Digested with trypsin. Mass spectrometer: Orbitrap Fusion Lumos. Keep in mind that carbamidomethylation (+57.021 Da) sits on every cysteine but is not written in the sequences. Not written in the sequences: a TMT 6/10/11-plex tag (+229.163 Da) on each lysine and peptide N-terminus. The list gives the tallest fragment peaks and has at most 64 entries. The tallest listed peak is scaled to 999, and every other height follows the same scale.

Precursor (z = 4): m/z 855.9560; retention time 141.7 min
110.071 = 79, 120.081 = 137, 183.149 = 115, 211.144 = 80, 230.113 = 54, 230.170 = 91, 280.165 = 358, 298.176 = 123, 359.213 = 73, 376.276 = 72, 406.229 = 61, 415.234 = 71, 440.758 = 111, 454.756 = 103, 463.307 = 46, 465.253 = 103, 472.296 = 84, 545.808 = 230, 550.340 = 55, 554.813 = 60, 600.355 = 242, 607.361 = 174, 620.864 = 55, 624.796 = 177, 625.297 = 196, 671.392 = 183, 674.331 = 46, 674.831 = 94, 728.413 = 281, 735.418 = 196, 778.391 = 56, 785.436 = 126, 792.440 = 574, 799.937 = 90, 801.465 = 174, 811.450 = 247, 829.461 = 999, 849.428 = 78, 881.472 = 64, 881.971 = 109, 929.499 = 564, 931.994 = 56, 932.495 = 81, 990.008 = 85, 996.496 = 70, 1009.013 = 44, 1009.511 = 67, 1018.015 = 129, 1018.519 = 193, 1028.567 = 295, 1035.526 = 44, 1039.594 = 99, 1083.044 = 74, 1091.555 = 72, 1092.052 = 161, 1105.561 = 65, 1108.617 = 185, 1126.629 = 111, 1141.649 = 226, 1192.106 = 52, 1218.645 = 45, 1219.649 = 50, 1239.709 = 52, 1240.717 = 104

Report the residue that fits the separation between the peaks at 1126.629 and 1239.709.
Observed difference: 113.080. Matching residue: leucine or isoleucine (L/I). Residue mass: 113.084.

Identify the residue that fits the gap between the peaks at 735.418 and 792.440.
Between the peaks lies a gap of 57.022, matching glycine (G), for which the residue mass is 57.021.

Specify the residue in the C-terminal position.
K (lysine).

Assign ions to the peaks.
| m/z | ion |
|---|---|
| 110.071 | imm(H) |
| 120.081 | imm(F) |
| 183.149 | int. PL-CO |
| 211.144 | int. PL |
| 230.113 | int. TQ |
| 230.170 | tag ion |
| 280.165 | int. PLS-H2O |
| 298.176 | int. PLS |
| 359.213 | b1+ |
| 376.276 | y1+ |
| 463.307 | y2+ |
| 465.253 | y7++ |
| 472.296 | b2+ |
| 550.340 | y3+ |
| 600.355 | b3+ |
| 607.361 | y4+ |
| 620.864 | y10++ |
| 671.392 | b4+ |
| 728.413 | b5+ |
| 735.418 | y5+ |
| 792.440 | y6+ |
| 799.937 | y13++ |
| 801.465 | a6+ |
| 811.450 | b6-H2O+ |
| 829.461 | b6+ |
| 881.472 | y14++ |
| 881.971 | y14++ isotope |
| 929.499 | y7+ |
| 931.994 | y15++ |
| 932.495 | y15++ isotope |
| 1009.013 | y17-H2O++ |
| 1009.511 | y17-NH3++ |
| 1018.015 | y17++ |
| 1018.519 | y17++ isotope |
| 1028.567 | y8+ |
| 1039.594 | b8+ |
| 1083.044 | y18-NH3++ |
| 1091.555 | y18++ |
| 1092.052 | y18++ isotope |
| 1108.617 | b9-H2O+ |
| 1126.629 | b9+ |
| 1141.649 | y9+ |
| 1239.709 | b10+ |
| 1240.717 | y10+ |

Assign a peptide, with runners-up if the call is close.
ELQAGTPLSLFGDTYETQVIVHGQGSSK
Estimated probability: 99%
Competing matches: none found

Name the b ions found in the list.
b1, b2, b3, b4, b5, b6, b8, b9 and b10.

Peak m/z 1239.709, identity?
The peak at m/z 1239.709 is assigned to b10+, which represents the first 10 residues (ELQAGTPLSL), charge 1+.

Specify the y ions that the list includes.
y1, y2, y3, y4, y5, y6, y7, y8, y9, y10, y13, y14, y15, y17 and y18.

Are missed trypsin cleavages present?
The peptide contains none.